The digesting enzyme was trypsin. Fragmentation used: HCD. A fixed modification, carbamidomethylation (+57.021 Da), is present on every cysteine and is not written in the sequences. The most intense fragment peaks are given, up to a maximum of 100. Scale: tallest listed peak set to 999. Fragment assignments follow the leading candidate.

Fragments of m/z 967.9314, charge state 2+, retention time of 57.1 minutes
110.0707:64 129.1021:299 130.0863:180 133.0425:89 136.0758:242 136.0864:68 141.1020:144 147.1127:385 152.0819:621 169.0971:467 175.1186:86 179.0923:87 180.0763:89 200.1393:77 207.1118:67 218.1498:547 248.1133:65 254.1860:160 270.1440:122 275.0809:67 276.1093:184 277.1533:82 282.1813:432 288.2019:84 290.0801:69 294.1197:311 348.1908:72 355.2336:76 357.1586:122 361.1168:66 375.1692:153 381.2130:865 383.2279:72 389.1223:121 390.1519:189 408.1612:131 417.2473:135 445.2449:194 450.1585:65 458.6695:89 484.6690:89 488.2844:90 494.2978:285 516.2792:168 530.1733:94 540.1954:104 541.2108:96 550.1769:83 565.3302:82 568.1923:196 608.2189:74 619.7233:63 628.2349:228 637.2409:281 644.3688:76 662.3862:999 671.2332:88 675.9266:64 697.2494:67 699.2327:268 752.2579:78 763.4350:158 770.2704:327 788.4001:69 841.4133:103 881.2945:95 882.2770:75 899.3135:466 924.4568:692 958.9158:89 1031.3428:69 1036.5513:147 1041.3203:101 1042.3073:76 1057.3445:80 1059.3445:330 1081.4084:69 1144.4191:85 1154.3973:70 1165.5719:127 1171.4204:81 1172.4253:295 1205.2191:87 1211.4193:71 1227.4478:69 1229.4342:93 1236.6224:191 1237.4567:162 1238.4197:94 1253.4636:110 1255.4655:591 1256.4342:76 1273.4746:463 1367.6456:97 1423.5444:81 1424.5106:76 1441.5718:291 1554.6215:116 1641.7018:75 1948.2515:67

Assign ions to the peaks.
y1 +K = 147.1127, y2 +A = 218.1498, y3 +Y = 381.2130, y4 +I = 494.2978, y5 +A = 565.3302, y6 +P = 662.3862, y7 +T = 763.4350, y9 +CL = 1036.5513, y11 +AE = 1236.6224, b1 +(+42.01)-H = 180.0763, b2 +N = 294.1197, b3 +N = 408.1612, b4 +C = 568.1923, b5 +M = 699.2327, b6 +A = 770.2704, b7 +E = 899.3135, b8 +C = 1059.3445, b8(2+) = 530.1733, b9 +L = 1172.4253, b10 +T = 1273.4746, b10(2+) = 637.2409, b12 +PA = 1441.5718, y1-H2O = 129.1021, y1-NH3 = 130.0863, y2-H2O = 200.1393, b2-H2O = 276.1093, b3-H2O = 390.1519, b4-H2O = 550.1769, b6-H2O = 752.2579, b7-H2O = 881.2945, b8-NH3 = 1042.3073, b10-H2O = 1255.4655, b10-H2O(2+) = 628.2349, b12-H2O = 1423.5444, a1 = 152.0819, a4 = 540.1954, a5 = 671.2332, a8 = 1031.3428, precursor-H2O(2+) = 958.9158, int PA-CO = 141.1020, int PA = 169.0971, int TPA = 270.1440, int NC = 275.0809, int IY = 277.1533, int PAI = 282.1813, int EC = 290.0801, int AIY = 348.1908, int CLT-H2O = 357.1586, int AEC = 361.1168, int CLT = 375.1692, int LTPA = 383.2279, int NNC = 389.1223, int PAIY = 445.2449, int PAIYA = 516.2792, imm(H) = 110.0707, imm(C(cam)) = 133.0425, imm(Y) = 136.0758

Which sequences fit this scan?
{"(+42.01)-HNNCMAECLTPAIYAK": 0.99}

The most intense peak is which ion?
At m/z 662.3862 the ion is y6, which denotes the last 6 residues (PAIYAK), charge 1+.

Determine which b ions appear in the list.
b1, b2, b3, b4, b5, b6, b7, b8, b9, b10 and b12.

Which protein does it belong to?
Creatine kinase S-type, mitochondrial (CKMT2, P17540), residues 60 to 75.